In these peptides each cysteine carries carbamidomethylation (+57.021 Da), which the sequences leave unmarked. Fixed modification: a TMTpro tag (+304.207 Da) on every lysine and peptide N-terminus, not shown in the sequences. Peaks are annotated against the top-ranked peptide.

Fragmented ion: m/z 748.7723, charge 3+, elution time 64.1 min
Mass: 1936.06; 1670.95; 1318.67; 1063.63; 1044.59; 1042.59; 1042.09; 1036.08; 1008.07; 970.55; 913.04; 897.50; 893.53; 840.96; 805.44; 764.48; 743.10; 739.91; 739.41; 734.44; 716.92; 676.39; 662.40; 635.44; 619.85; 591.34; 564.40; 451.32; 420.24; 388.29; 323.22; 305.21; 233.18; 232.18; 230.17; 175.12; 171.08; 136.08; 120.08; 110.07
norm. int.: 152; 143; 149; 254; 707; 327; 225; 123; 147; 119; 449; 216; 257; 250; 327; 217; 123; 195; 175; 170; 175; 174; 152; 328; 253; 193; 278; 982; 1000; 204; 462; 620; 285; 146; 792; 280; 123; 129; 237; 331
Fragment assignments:
451.32	y1
564.40	y2
635.44	y3
764.48	y4
893.53	y5
1063.63	y7
913.04	y11 2+
420.24	b1
591.34	b5 2+
619.85	b6 2+
676.39	b7 2+
805.44	b9 2+
840.96	b10 2+
897.50	b11 2+
743.10	precursor-NH3 3+
305.21	whole tag
What it could be:
* N(+0.98)SKNQGIEEALK	near certain, 98%
Mods: deamidation on N1
Elemental formula: C79[13C]21H169N19[15N]6O31
Calculated mass: 2243.2943 Da
Precursor mass error: +0.3 ppm
Explained intensity: 50%
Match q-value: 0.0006
Source protein: Vinculin (VCL, P18206)
Residues: 217-228
Measured neutral mass: 2243.295 Da

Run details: Taxon: Homo sapiens. Digestion: trypsin. These are HCD spectra acquired on Orbitrap Exploris 480.